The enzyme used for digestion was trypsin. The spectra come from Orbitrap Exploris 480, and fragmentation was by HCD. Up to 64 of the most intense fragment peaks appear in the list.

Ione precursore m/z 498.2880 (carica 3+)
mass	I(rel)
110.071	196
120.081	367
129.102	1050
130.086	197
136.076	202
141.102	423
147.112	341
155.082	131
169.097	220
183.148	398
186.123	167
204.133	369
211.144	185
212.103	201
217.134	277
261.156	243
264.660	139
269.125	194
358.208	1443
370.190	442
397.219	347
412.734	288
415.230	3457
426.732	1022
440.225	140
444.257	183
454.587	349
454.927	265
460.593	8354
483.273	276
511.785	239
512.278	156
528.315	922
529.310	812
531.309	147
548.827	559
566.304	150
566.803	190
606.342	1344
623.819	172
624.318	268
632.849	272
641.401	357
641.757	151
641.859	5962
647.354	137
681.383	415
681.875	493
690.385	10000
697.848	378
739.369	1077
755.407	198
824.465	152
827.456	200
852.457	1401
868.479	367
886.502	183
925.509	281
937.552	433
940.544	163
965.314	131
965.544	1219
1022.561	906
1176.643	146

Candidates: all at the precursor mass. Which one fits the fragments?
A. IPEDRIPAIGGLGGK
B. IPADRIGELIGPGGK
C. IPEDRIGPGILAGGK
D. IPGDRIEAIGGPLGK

Select B (IPADRIGELIGPGGK). Matched fragment ions of the b and y series: 6 for A, 19 for B, 6 for C and 15 for D.

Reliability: near certain, 99%
Ions assigned:
129.10: y1-H2O
130.09: y1-NH3
141.10: int PA-CO
147.11: y1
155.08: int GP
169.10: int PA
183.15: a2
186.12: y2-H2O
204.13: y2
211.14: b2
212.10: int GPG
261.16: y3
264.66: y6++
269.13: int GPGG
358.21: y4
415.23: y5
426.73: b8++
440.23: int PADR
460.59: y14+++
483.27: b9++
528.32: y6
548.83: y11++
606.34: y12++
632.85: y13-H2O++
641.40: y7
641.86: y13++
681.38: y14-H2O++
681.88: y14-NH3++
690.39: y14++
824.47: a8
827.46: y9
852.46: b8
937.55: a9
940.54: y10
965.54: b9